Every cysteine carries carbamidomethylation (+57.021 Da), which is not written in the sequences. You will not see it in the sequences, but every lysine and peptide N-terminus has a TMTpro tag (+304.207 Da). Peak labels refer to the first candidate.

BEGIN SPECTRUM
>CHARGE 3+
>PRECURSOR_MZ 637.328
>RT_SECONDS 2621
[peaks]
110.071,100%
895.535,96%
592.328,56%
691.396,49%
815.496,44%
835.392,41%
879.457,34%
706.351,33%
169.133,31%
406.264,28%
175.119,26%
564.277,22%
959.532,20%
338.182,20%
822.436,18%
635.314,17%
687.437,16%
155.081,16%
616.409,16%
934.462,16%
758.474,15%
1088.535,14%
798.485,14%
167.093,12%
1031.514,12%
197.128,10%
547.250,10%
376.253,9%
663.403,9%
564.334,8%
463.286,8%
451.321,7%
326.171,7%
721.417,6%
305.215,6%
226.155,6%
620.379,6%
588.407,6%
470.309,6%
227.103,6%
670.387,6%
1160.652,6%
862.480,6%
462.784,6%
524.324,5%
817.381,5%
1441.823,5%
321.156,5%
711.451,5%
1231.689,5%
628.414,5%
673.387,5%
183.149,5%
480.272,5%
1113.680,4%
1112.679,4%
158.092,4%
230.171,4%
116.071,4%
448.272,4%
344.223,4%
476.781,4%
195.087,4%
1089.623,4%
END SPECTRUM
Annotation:
- y1 +R, 175.119
- y2 +Y, 338.182
- y4 +PE, 564.277
- y5 +A, 635.314
- y6 +A, 706.351
- y7 +E, 835.392
- y8 +V, 934.462
- y9 +P, 1031.514
- y10 +G, 1088.535
- b1 +A, 376.253
- b2 +S, 463.286
- b3 +E, 592.328
- b4 +V, 691.396
- b5 +M, 822.436
- b6 +G, 879.457
- y1-NH3, 158.092
- y2-NH3, 321.156
- y4-NH3, 547.250
- y7-H2O, 817.381
- b4-H2O, 673.387
- a3, 564.334
- a4, 663.403
- internal GP, 155.081
- internal PV-CO, 169.133
- internal PV, 197.128
- internal PE, 227.103
- internal PVE, 326.171
- intact tag, 305.215
Leading candidate: ASEVMGPVEAAPEYR
Certainty: confident
Modifications: only the fixed ones; Formula: C77[13C]7H133N19[15N]2O27S; Theoretical neutral mass: 1908.9576 Da; Cleavages seen: 13 of 14; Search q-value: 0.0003; Source protein: U4/U6 small nuclear ribonucleoprotein Prp31 (PRPF31, Q8WWY3); Protein's organism: Homo sapiens; Measured neutral mass: 1908.962 Da; Order not fixed by the main ion series: P12-E13

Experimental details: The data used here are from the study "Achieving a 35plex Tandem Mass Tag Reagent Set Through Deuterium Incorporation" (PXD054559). Taxonomy: Homo sapiens. The sample: material: cells. Cleavage enzyme: trypsin. Frag. method: HCD.